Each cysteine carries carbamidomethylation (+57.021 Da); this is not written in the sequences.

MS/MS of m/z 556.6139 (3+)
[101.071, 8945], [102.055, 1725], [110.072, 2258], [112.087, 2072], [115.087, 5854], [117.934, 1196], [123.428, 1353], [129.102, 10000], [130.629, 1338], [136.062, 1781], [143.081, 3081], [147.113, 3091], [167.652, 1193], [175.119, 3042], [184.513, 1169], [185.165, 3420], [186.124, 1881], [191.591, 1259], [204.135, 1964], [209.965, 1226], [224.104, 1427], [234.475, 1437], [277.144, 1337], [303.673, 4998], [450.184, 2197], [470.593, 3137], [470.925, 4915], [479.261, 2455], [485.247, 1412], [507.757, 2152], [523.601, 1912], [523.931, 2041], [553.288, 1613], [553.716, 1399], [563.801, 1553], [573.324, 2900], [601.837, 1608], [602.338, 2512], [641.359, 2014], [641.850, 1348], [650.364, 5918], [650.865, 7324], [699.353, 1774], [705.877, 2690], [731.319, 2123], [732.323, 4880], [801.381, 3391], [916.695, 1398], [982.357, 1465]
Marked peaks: none made
Peptide matches: unassigned

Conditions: The biological source of the sample is Homo sapiens. Recorded for this sample: material: cultured cells (cell line). Instrument used: Q Exactive HF.